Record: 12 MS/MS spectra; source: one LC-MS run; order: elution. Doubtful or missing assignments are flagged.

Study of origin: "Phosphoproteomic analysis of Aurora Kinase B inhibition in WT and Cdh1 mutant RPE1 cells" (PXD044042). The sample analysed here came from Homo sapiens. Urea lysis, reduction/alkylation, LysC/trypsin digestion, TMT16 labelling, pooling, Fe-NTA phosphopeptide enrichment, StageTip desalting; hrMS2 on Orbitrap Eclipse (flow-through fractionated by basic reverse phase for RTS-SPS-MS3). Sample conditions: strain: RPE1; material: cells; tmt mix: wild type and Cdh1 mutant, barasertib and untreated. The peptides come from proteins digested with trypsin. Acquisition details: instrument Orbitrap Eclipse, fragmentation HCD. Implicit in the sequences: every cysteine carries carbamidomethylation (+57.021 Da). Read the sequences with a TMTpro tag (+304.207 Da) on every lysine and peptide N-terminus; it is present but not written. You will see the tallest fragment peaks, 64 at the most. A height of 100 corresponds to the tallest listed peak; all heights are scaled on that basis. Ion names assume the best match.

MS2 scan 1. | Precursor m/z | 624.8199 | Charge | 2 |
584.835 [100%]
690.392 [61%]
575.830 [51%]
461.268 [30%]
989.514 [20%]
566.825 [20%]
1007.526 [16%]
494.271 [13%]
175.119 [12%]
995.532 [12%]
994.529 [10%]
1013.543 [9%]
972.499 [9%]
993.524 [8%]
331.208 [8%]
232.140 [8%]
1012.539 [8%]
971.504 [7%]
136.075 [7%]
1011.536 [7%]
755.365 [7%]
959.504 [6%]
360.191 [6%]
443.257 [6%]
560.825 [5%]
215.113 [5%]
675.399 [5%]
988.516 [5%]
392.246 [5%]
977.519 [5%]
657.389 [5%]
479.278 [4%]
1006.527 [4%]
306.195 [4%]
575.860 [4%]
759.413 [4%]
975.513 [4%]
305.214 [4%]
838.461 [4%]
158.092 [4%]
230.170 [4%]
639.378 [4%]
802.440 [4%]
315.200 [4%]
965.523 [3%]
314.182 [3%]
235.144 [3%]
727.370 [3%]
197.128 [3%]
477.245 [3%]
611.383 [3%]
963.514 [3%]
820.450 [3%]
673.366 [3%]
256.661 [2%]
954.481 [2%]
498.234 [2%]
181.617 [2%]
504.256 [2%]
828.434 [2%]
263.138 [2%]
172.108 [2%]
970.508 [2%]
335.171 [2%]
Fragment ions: y1+ at 175.119, y2+ at 232.140, y3+ at 331.208, y4+ at 494.271, y6+ at 690.392, b1+ at 392.246, b4+ at 755.365, y1-NH3+ at 158.092, y2-NH3+ at 215.113, y3-NH3+ at 314.182, y4-NH3+ at 477.245, y6-NH3+ at 673.366, y7-H3PO4+ at 759.413, b2-H3PO4+ at 461.268, b4-H3PO4+ at 657.389, b5-H3PO4+ at 820.450, a4+ at 727.370, precursor-H3PO4++ at 575.830, internal-PVY at 360.191, imm(Y) at 136.075, intact tag at 305.214
Rank 1: SS(ph)PVYVGR
Certainty: near certain
Other possibilities: none
Modifications: phosphorylation on S2 | Explained intensity: 42% | Stretches of unproven order: P3-V4

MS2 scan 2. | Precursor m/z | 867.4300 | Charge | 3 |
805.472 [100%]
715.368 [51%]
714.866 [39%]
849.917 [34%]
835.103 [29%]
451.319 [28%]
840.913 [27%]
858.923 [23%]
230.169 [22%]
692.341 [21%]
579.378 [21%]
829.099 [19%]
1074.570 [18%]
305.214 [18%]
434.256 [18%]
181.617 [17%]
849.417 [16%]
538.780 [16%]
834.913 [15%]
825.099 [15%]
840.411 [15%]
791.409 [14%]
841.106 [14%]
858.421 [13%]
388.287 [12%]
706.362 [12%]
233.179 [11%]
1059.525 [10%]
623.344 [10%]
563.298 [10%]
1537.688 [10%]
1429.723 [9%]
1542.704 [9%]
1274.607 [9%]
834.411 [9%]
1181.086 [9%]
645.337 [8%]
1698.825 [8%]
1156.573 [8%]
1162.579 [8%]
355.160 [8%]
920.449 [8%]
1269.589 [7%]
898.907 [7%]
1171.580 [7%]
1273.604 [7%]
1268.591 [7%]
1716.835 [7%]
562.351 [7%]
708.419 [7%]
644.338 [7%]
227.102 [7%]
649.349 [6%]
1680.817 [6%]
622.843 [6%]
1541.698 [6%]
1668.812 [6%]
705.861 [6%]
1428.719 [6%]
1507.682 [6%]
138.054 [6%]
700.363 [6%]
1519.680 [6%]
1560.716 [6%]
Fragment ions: y1+ at 451.319, y2+ at 579.378, y3+ at 708.419, y4+ at 805.472, y7+ at 1074.570, y12+ at 1680.817, y12++ at 840.913, b1+ at 434.256, b2+ at 563.298, b3+ at 692.341, b4+ at 791.409, b5+ at 920.449, b6++ at 538.780, y2-NH3+ at 562.351, b6-NH3+ at 1059.525, b7-NH3+ at 1156.573, b10-H3PO4+ at 1428.719, b10-H3PO4++ at 714.866, b13-H3PO4++ at 849.417, internal-PE at 227.102, internal-PEQ at 355.160, intact tag at 305.214, b10-H3PO4++ 13C at 715.368, b10-H3PO4+ 13C at 1429.723
Rank 1: EEEVERPVSS(ph)PGDPEQK
Certainty: very likely
Other possibilities: EEEVERPVS(ph)SPGDPEQK (long shot)
Modifications: phosphorylation on S10 | Explained intensity: 52% | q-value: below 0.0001 | Stretches of unproven order: P7-S10, P11-D13

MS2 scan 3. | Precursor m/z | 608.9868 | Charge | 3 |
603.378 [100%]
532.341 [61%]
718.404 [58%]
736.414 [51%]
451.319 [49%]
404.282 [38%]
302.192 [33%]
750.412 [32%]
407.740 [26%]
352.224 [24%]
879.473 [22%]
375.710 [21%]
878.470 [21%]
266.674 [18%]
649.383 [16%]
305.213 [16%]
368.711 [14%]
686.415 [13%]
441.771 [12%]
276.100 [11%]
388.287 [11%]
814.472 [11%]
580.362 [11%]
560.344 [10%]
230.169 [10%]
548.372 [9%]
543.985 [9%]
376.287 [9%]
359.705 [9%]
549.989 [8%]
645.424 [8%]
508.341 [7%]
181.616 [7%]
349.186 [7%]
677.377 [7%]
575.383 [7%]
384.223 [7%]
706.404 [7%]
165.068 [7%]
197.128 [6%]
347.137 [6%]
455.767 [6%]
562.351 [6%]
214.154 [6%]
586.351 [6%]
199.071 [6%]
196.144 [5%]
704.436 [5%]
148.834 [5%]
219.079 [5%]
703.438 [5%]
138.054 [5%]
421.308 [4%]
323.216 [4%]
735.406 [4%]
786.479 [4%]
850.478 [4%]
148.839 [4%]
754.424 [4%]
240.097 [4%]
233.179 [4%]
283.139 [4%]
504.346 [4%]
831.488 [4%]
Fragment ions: y1+ at 451.319, y2+ at 580.362, b1+ at 404.282, b2+ at 532.341, b3+ at 603.378, b4+ at 750.412, b5+ at 878.470, y2-H2O+ at 562.351, y3-H3PO4+ at 649.383, y4-H3PO4+ at 736.414, y4-H3PO4++ at 368.711, b3-NH3+ at 586.351, b4-CH4SO+ at 686.415, b5-CH4SO+ at 814.472, a1+ at 376.287, a2+ at 504.346, a3+ at 575.383, a5+ at 850.478, internal-AM(ox) at 219.079, internal-M(ox)Q at 276.100, internal-QAM(ox) at 347.137, intact tag at 305.213, b5+ 13C at 879.473
Rank 1: VQAM(ox)QISS(ph)EK
Certainty: very likely
Other possibilities: VQAM(ox)QIS(ph)SEK (long shot)
Modifications: oxidation on M4 and phosphorylation on S8 | Explained intensity: 56% | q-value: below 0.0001 | Stretches of unproven order: I6-S8

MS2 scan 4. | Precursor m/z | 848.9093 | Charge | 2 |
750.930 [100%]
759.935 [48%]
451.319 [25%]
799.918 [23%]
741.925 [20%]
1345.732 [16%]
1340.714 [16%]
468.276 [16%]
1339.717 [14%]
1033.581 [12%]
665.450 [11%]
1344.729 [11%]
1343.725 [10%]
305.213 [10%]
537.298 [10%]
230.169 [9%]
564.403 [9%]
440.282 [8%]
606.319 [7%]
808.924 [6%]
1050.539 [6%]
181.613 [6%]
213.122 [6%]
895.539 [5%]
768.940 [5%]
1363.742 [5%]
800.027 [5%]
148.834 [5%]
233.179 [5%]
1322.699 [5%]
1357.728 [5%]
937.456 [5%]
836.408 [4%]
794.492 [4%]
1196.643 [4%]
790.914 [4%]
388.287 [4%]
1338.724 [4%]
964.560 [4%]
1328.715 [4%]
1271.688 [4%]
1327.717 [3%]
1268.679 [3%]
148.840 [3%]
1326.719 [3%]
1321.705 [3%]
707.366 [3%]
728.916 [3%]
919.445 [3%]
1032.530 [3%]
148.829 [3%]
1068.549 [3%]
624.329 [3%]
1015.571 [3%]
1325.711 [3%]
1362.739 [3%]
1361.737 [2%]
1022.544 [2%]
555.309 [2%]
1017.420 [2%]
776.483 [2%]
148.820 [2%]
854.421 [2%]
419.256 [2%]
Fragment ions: y1+ at 451.319, y2+ at 564.403, y3+ at 665.450, y4+ at 794.492, y5+ at 895.539, b1+ at 468.276, y4-H2O+ at 776.483, y6-H3PO4+ at 964.560, b2-H3PO4+ at 537.298, a1+ at 440.282, precursor-H3PO4++ at 799.918, intact tag at 305.213
Rank 1: YS(ph)S(ph)TETLK
Certainty: toss-up
Other possibilities: YS(ph)ST(ph)ETLK (long shot); YSS(ph)T(ph)ETLK (long shot)

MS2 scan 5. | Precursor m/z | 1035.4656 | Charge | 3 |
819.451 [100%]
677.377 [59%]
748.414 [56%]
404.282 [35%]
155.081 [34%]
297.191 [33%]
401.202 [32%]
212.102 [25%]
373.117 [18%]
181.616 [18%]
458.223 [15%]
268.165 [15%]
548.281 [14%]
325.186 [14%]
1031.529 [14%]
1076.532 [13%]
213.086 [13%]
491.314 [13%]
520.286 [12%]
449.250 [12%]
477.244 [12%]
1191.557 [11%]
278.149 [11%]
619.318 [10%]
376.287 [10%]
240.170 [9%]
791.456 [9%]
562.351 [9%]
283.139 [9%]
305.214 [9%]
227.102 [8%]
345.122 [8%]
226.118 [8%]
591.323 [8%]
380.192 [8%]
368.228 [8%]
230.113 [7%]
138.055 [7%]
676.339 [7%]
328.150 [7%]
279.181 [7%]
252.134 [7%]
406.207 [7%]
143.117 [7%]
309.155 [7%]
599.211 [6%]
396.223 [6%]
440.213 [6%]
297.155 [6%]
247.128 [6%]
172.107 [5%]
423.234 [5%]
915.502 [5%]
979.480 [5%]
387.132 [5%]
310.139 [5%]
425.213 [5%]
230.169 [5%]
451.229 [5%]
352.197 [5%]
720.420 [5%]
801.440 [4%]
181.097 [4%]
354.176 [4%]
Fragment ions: y2+ at 247.128, y4+ at 401.202, y5+ at 458.223, y12+ at 979.480, y13+ at 1076.532, b1+ at 404.282, b2+ at 491.314, b3+ at 562.351, b4+ at 677.377, b5+ at 748.414, b6+ at 819.451, b8+ at 1031.529, b9+ at 1191.557, y5-H2O+ at 440.213, b6-H2O+ at 801.440, a1+ at 376.287, a5+ at 720.420, a6+ at 791.456, internal-PG at 155.081, internal-GPG at 212.102, internal-PD at 213.086, internal-PGA at 226.118, internal-PE at 227.102, internal-PPG at 252.134, internal-PGI at 268.165, internal-GPGA at 283.139, internal-PGAA at 297.155, internal-PGPG at 309.155, internal-PET-H2O at 310.139, internal-GPGI at 325.186, internal-PET at 328.150, internal-PDC at 373.117, internal-PGPGA at 380.192, internal-CPE at 387.132, internal-PPGPG at 406.207, internal-PGAAAG at 425.213, internal-PGPGAA at 451.229, internal-PPGPGA at 477.244, internal-PDCPE at 599.211, intact tag at 305.214
Rank 1: VSADAAPDCPETSNQT(ph)PPGPGAAAGPGID
Certainty: toss-up
Other possibilities: VSADAAPDCPETS(ph)NQTPPGPGAAAGPGID (long shot); VSADAAPDCPET(ph)SNQTPPGPGAAAGPGID (long shot)

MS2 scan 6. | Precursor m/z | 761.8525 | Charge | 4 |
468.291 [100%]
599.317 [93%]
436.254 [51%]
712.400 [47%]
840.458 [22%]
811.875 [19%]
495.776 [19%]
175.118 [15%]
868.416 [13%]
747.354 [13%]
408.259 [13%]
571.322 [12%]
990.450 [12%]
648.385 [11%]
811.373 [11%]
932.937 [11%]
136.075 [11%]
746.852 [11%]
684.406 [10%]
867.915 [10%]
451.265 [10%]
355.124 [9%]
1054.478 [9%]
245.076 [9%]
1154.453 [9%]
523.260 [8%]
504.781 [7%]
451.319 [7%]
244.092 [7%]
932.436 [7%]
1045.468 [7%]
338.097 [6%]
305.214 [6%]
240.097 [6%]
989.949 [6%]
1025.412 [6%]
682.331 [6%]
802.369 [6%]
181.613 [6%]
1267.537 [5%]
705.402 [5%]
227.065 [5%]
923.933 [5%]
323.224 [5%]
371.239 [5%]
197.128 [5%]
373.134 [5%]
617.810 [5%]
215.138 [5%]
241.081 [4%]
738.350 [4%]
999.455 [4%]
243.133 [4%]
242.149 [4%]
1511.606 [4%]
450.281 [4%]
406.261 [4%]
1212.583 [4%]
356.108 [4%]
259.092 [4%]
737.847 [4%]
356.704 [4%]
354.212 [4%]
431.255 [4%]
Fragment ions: y1+ at 175.118, y3+ at 371.239, y4+ at 468.291, b1+ at 436.254, b2+ at 599.317, b3+ at 712.400, b4+ at 840.458, b7+ at 1212.583, y3-NH3+ at 354.212, y4-H2O+ at 450.281, y4-NH3+ at 451.265, y6-H3PO4+ at 648.385, y7-H3PO4+ at 705.402, y8-H3PO4++ at 431.255, y9-H3PO4++ at 495.776, y11-H3PO4++ at 617.810, y12-H3PO4++ at 682.331, y13-H3PO4++ at 746.852, y14-H3PO4++ at 811.373, y15-H3PO4++ at 867.915, y16-H3PO4++ at 932.436, y17-H3PO4++ at 989.949, a1+ at 408.259, a2+ at 571.322, a3+ at 684.406, internal-PV at 197.128, internal-EL-CO at 215.138, internal-DE-H2O at 227.065, internal-EE-H2O at 241.081, internal-LQ at 242.149, internal-EL at 243.133, internal-QD at 244.092, internal-DE at 245.076, internal-EE at 259.092, internal-QDE-H2O at 355.124, internal-QDE at 373.134, imm(Y) at 136.075, intact tag at 305.214, y13-H3PO4++ 13C at 747.354, y14-H3PO4++ 13C at 811.875, y15-H3PO4++ 13C at 868.416, y16-H3PO4++ 13C at 932.937, y17-H3PO4++ 13C at 990.450
Rank 1: MYLQQDELEEEEDERGPT(ph)PPVR
Certainty: near certain
Other possibilities: none
Modifications: phosphorylation on T18 | Explained intensity: 84% | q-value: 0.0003 | Stretches of unproven order: Q5-E7, L8-T18, P20-V21

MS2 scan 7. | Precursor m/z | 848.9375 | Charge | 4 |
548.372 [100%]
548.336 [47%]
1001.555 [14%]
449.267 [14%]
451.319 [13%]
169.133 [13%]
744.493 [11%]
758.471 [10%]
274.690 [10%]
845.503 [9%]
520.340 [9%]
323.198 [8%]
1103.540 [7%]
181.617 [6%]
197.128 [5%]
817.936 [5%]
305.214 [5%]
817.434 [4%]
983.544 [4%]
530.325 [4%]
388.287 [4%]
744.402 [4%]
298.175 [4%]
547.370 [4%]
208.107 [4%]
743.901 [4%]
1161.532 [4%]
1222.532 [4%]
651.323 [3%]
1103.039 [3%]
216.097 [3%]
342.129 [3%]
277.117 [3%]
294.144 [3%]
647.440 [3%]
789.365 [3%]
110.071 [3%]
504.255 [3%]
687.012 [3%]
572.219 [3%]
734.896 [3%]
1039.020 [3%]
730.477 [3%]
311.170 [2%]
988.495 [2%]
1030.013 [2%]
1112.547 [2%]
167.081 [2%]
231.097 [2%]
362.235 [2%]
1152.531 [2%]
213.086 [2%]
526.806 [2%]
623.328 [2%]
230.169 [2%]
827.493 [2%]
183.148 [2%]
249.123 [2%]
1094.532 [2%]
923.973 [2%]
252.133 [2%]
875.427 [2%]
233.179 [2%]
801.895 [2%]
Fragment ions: y1+ at 451.319, y2+ at 548.372, y2++ at 274.690, y3+ at 647.440, y4+ at 744.493, b1+ at 362.235, b2+ at 449.267, b3+ at 548.336, b5+ at 758.471, b6+ at 845.503, b13++ at 801.895, b14++ at 875.427, b3-H2O+ at 530.325, b6-H2O+ at 827.493, b8-H3PO4+ at 1001.555, a3+ at 520.340, a5+ at 730.477, internal-VP-CO at 169.133, internal-VP at 197.128, internal-PD at 213.086, internal-TN at 216.097, internal-ET at 231.097, internal-PLS at 298.175, internal-NPV at 311.170, internal-PDE at 342.129, internal-PPATH at 504.255, internal-PDETE at 572.219, internal-PPATHF at 651.323, imm(H) at 110.071, intact tag at 305.214
Rank 1: GSVPLSSS(ph)PPATHFPDETEITNPVPK
Certainty: likely
Other possibilities: GSVPLSS(ph)SPPATHFPDETEITNPVPK (long shot)

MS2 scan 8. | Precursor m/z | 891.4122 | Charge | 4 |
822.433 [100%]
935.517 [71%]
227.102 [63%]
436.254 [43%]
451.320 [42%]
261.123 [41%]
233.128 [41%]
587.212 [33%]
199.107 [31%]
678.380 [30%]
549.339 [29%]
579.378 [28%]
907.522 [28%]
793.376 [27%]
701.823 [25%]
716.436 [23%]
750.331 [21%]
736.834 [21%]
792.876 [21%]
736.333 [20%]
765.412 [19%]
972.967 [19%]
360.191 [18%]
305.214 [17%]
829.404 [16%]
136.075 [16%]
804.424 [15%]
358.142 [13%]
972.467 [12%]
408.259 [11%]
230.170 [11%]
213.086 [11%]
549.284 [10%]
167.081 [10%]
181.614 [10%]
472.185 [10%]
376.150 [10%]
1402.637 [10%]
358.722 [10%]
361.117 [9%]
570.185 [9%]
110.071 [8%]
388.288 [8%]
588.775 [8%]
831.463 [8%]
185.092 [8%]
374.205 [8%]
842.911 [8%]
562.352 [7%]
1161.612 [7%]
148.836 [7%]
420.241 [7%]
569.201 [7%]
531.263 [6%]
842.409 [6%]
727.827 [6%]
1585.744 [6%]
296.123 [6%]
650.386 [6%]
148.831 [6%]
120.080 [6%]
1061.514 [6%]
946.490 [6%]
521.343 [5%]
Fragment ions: y1+ at 451.320, y2+ at 579.378, y3+ at 716.436, y3++ at 358.722, y4+ at 831.463, y5+ at 946.490, y6+ at 1061.514, y6++ at 531.263, y7++ at 588.775, y9+ at 1402.637, y9++ at 701.823, b1+ at 436.254, b2+ at 549.339, b3+ at 678.380, b4+ at 765.412, b5+ at 822.433, b6+ at 935.517, b8+ at 1161.612, y2-NH3+ at 562.352, y10-H3PO4++ at 736.333, y11-H3PO4++ at 792.876, y12-H3PO4++ at 842.409, y14-H3PO4++ at 972.467, b5-H2O+ at 804.424, a1+ at 408.259, a2+ at 521.343, a3+ at 650.386, a6+ at 907.522, internal-DP-CO at 185.092, internal-PE-CO at 199.107, internal-DP at 213.086, internal-PE at 227.102, internal-PY-CO at 233.128, internal-PY at 261.123, internal-PEM at 358.142, internal-PYV at 360.191, internal-MND at 361.117, internal-DPY at 376.150, internal-PEMN at 472.185, internal-PEMND at 587.212, imm(H) at 110.071, imm(Y) at 136.075, intact tag at 305.214, y10-H3PO4++ 13C at 736.834, y11-H3PO4++ 13C at 793.376, y12-H3PO4++ 13C at 842.911, y14-H3PO4++ 13C at 972.967
Rank 1: MLESGLPEMNDPYVLS(ph)PEDDDDHQK
Certainty: near certain
Other possibilities: none
Modifications: phosphorylation on S16 | Explained intensity: 87% | Stretches of unproven order: P7-E8, M9-S16, P17-E18

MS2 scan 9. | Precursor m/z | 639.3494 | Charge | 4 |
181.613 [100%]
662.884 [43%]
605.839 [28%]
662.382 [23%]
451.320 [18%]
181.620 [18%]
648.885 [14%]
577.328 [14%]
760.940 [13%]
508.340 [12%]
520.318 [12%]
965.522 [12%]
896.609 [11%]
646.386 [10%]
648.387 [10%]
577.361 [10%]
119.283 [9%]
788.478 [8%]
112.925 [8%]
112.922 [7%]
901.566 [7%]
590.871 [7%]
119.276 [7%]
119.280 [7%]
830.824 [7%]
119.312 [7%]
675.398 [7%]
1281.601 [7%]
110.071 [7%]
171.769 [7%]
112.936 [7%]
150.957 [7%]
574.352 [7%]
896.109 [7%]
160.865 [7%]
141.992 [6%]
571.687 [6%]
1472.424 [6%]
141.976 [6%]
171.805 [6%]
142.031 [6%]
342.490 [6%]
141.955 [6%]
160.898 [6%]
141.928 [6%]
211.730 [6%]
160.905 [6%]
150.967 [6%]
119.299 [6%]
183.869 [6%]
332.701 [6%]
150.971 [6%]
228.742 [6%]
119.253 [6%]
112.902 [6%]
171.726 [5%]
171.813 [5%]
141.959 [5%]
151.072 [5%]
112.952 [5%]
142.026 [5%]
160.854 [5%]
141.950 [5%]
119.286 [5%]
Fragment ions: y1+ at 451.320, y2+ at 508.340, b4+ at 675.398, b5+ at 788.478, b6+ at 901.566, b8++ at 577.328, b9++ at 605.839, b10++ at 662.382, y3-H3PO4+ at 577.361, y4-H3PO4++ at 332.701, imm(H) at 110.071
Rank 1: DLAALLHDGIPVVSSSS(ph)GK
Certainty: likely
Other possibilities: DLAALLHDGIPVVSSS(ph)SGK (long shot); DLAALLHDGIPVVS(ph)SSSGK (long shot); DLAALLHDGIPVVSS(ph)SSGK (long shot)

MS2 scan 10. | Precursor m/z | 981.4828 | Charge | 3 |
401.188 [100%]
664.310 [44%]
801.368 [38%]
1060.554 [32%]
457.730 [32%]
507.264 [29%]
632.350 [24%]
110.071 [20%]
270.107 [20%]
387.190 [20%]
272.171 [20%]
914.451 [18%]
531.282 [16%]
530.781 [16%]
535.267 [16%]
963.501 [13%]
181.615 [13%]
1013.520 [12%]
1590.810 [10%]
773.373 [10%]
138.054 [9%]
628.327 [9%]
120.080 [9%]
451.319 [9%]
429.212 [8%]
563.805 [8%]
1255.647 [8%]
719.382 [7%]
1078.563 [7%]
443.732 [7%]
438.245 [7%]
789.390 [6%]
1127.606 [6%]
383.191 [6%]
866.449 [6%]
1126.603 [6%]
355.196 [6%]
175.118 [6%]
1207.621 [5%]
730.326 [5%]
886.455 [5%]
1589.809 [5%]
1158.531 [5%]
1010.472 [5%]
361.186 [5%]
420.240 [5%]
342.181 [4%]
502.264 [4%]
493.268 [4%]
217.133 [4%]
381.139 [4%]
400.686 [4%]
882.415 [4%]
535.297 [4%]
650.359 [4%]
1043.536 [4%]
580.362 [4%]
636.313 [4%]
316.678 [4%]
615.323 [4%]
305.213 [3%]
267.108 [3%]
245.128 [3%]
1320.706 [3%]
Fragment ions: y1+ at 175.118, y2+ at 272.171, y6+ at 730.326, y10+ at 1158.531, b1+ at 420.240, b2+ at 535.267, b3+ at 664.310, b4+ at 801.368, b4++ at 401.188, b5+ at 914.451, b5++ at 457.730, b6+ at 1013.520, b6++ at 507.264, b7+ at 1126.603, b7++ at 563.805, b8+ at 1255.647, b8++ at 628.327, y4-H3PO4+ at 438.245, y5-H3PO4+ at 535.297, y6-H3PO4+ at 632.350, y6-H3PO4++ at 316.678, y7-H3PO4+ at 719.382, y8-H3PO4+ at 866.449, y9-H3PO4+ at 963.501, y10-H3PO4+ at 1060.554, y10-H3PO4++ at 530.781, y11-H3PO4+ at 1207.621, y12-H3PO4+ at 1320.706, y15-H3PO4+ at 1589.809, a3+ at 636.313, a4+ at 773.373, a5+ at 886.455, internal-FP-CO at 217.133, internal-FP at 245.128, internal-EH at 267.108, internal-PGD at 270.107, internal-FPP at 342.181, internal-PGDL at 383.191, internal-PPFS at 429.212, imm(H) at 110.071, imm(F) at 120.080, intact tag at 305.213, y10-H3PO4++ 13C at 531.282, b7+ 13C at 1127.606
Rank 1: DDEHIVLEPGDLFPPFSPPPS(ph)PR
Certainty: near certain
Other possibilities: none
Modifications: phosphorylation on S21 | Explained intensity: 82% | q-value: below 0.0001 | Stretches of unproven order: P9-F13, P14-S17, P18-S21

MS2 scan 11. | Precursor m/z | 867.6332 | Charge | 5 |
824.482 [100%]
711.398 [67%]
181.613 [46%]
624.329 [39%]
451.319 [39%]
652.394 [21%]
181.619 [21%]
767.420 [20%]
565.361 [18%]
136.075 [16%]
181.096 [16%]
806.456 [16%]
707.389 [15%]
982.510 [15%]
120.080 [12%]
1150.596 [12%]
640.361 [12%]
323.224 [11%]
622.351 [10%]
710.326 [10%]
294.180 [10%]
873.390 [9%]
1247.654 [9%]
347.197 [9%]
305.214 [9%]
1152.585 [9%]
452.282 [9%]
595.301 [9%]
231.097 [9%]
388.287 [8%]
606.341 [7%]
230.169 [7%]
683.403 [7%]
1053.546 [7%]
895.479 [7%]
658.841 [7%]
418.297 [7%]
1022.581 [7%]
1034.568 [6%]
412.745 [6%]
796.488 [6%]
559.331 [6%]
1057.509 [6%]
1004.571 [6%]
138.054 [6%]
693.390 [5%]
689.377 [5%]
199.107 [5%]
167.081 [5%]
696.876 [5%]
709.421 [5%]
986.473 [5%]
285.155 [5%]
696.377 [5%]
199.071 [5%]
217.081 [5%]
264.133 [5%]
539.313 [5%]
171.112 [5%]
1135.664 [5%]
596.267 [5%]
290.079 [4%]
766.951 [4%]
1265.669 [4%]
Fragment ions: y1+ at 451.319, y2+ at 565.361, y3+ at 652.394, y4+ at 767.420, y5+ at 895.479, y6+ at 982.510, y7+ at 1053.546, y8+ at 1150.596, y9+ at 1247.654, y9++ at 624.329, b1+ at 452.282, b2+ at 539.313, b3+ at 640.361, b4+ at 711.398, b5+ at 824.482, b7+ at 1022.581, b8+ at 1135.664, y10-H3PO4++ at 658.841, b3-H2O+ at 622.351, b4-H2O+ at 693.390, b7-H2O+ at 1004.571, a4+ at 683.403, a5+ at 796.488, internal-LG at 171.112, internal-PT-H2O at 181.096, internal-SE-H2O at 199.071, internal-PT at 199.107, internal-SE at 217.081, internal-LGN at 285.155, internal-EC at 290.079, internal-PPASQD at 596.267, imm(F) at 120.080, intact tag at 305.214
Rank 1: FSTAIPTLLGNIQGEELLVSECEGGS(ph)PPASQDSNK
Certainty: very likely
Other possibilities: FSTAIPTLLGNIQGEELLVS(ph)ECEGGSPPASQDSNK (long shot)
Modifications: phosphorylation on S26 | Explained intensity: 63% | Stretches of unproven order: P6-T7, L9-S26

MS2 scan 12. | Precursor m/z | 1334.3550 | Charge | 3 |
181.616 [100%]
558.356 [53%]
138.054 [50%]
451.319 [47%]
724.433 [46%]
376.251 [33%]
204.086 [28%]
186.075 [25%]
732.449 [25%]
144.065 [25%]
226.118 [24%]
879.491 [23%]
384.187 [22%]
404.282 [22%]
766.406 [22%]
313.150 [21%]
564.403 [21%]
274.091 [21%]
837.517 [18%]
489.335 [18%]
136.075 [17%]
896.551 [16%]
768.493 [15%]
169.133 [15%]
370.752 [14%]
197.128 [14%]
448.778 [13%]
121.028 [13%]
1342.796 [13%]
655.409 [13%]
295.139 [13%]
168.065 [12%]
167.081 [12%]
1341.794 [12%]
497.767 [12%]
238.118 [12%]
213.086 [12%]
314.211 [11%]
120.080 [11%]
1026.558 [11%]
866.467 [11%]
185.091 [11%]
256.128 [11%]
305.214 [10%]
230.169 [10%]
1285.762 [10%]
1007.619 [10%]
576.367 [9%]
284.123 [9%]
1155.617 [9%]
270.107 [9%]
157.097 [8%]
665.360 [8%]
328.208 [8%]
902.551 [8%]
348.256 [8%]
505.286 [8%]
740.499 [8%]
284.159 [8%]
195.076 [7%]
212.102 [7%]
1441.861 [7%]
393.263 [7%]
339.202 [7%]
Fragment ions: y1+ at 451.319, y2+ at 564.403, y3+ at 724.433, y4+ at 837.517, y6+ at 1007.619, b1+ at 376.251, b2+ at 489.335, b5+ at 866.467, b3-H3PO4+ at 558.356, b4-H3PO4+ at 655.409, b5-H3PO4+ at 768.493, b6-H3PO4+ at 896.551, a1+ at 348.256, internal-ASP-H2O at 238.118, internal-ASP at 256.128, internal-PSQ-H2O at 295.139, internal-PSQ at 313.150, internal-PLQ at 339.202, internal-PSQA at 384.187, imm(Y) at 136.075, intact tag at 305.214
Rank 1: ALS(ph)PLQSTLSSAASPSQAYETYIENGLICLK
Certainty: very likely
Other possibilities: none
Modifications: phosphorylation on S3 | Explained intensity: 38% | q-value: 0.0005 | Stretches of unproven order: S3-L5, Q6-N25, G26-L27